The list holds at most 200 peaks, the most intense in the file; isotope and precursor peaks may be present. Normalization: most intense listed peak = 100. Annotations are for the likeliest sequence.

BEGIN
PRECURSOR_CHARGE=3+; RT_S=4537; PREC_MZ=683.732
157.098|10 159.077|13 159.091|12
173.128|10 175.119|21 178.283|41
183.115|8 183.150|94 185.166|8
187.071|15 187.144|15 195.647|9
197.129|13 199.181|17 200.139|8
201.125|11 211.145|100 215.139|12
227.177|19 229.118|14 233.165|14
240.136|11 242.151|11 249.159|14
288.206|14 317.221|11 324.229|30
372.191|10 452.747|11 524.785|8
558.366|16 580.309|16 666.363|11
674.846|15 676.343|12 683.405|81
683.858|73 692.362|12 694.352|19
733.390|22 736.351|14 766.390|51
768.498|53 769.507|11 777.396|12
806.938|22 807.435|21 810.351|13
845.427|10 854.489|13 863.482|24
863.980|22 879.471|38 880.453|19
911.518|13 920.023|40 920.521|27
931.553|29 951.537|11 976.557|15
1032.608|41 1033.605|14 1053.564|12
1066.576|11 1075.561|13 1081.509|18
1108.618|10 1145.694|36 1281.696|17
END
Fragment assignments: 183.150 -> a2; 187.144 -> internal-TI-CO; 197.129 -> internal-TI-H2O; 199.181 -> internal-LI-CO; 211.145 -> b2; 215.139 -> internal-TI; 227.177 -> internal-LI; 242.151 -> internal-LQ; 317.221 -> y3; 324.229 -> b3; 452.747 -> b9++; 558.366 -> y5; 768.498 -> y7; 769.507 -> y7 isotope; 806.938 -> y15++; 807.435 -> y15++ isotope; 863.482 -> y16++; 863.980 -> y16++ isotope; 911.518 -> y17-NH3++; 920.023 -> y17++; 920.521 -> y17++ isotope; 931.553 -> y8; 976.557 -> y18++; 1032.608 -> y9; 1033.605 -> y9 isotope; 1145.694 -> y10; 1281.696 -> b12
Possible sequences:
* PLILGGDHTITYPILQGIK [0.99]
Molecular formula: C96H157N23O26
Share of listed intensity explained: 49%
Cleavages seen: 10 of 18
Neutral mass: 2048.174 Da
Stretches of unproven order: G5-T9, P13-I14, L15-Q16, G17-K19

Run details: Recorded for this sample: organism: Diploria labyrinthiformis; material: coral nubbin (tissue with skeleton). The digest was prepared with trypsin. Instrument of acquisition: Orbitrap Fusion Lumos.